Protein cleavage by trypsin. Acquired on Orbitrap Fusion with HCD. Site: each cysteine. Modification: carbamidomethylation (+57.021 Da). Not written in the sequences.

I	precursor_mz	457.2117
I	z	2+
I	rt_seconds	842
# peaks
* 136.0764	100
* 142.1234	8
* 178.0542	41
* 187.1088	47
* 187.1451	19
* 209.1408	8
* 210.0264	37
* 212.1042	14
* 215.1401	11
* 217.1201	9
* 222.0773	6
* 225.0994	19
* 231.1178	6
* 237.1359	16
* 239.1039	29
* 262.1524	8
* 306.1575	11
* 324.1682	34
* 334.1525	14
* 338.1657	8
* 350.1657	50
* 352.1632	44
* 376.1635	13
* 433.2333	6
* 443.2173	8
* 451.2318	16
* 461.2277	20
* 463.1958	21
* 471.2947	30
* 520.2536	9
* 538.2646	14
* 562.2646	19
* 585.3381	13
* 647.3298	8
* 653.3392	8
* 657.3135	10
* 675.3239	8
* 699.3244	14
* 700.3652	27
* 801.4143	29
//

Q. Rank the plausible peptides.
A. DVHVSHYG 0.99

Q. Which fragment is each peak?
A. 136.0764: Y immonium; 350.1657: y6++; 187.1088: a2; 352.1632: b3; 324.1682: a3; 239.1039: y2; 463.1958: y4; 461.2277: int HVSH; 225.0994: int SH; 562.2646: y5; 237.1359: int VH; 451.2318: b4; 538.2646: b5; 699.3244: y6; 334.1525: b3-H2O; 376.1635: y3; 657.3135: b6-H2O; 520.2536: b5-H2O; 675.3239: b6; 338.1657: b6++; 209.1408: int VH-CO; 647.3298: a6

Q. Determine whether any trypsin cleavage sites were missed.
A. Missed sites: 0.

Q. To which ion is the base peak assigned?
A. Peak m/z 136.0764 -> Y immonium: the immonium ion of tyrosine.